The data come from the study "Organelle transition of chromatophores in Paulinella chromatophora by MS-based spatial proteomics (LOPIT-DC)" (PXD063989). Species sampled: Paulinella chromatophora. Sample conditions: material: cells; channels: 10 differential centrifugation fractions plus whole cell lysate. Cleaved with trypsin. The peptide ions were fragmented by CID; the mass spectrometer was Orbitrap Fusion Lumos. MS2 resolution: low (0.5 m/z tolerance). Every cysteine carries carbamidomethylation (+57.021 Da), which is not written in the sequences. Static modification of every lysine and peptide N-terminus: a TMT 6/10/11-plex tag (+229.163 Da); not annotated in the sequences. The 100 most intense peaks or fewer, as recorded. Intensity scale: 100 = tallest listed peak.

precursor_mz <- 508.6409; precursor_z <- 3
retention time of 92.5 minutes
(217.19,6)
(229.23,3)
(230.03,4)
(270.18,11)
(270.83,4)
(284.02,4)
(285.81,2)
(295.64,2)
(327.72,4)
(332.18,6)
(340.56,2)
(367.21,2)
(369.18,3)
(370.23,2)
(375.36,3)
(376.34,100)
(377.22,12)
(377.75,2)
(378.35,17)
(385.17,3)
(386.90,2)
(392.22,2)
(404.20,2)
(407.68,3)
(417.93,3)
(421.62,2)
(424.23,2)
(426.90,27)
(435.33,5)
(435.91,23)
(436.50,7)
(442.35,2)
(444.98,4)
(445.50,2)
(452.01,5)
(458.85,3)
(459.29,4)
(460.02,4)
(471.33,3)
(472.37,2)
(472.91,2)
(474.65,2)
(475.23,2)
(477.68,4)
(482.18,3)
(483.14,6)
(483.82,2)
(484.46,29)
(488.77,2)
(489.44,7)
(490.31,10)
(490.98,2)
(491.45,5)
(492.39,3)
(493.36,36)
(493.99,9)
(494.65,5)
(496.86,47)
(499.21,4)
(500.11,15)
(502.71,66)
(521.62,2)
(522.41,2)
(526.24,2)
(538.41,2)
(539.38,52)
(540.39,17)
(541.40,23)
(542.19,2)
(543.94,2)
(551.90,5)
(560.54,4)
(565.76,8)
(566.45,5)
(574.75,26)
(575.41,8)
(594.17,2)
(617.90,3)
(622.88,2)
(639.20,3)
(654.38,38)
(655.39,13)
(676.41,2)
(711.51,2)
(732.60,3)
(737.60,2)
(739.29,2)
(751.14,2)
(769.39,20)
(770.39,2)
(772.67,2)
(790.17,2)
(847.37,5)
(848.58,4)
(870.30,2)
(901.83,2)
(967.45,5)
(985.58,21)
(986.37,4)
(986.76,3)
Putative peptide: VLVLDTDYK, probability 99%
Modifications: only the fixed ones; Elemental formula: C65[13C]8H120N12[15N]2O20; Bonds covered: 6 of 8; From protein: Beta-lactoglobulin (LGB, P02754); Position in protein: 108-116; Neutral mass: 1522.901 Da
Annotation: 270.18 -> y2²⁺, 376.34 -> y1, 377.22 -> y1 13C, 378.35 -> y4²⁺, 426.90 -> b6-H2O²⁺ or y5-H2O²⁺, 435.91 -> y5²⁺ or b6²⁺, 442.35 -> b2, 484.46 -> b7-H2O²⁺, 493.36 -> b7²⁺, 502.71 -> p-H2O³⁺, 539.38 -> y2, 540.39 -> y2 13C, 541.40 -> b3, 574.75 -> b8²⁺, 654.38 -> y3, 655.39 -> y3 13C, 769.39 -> b5, 770.39 -> b5 13C, 985.58 -> b7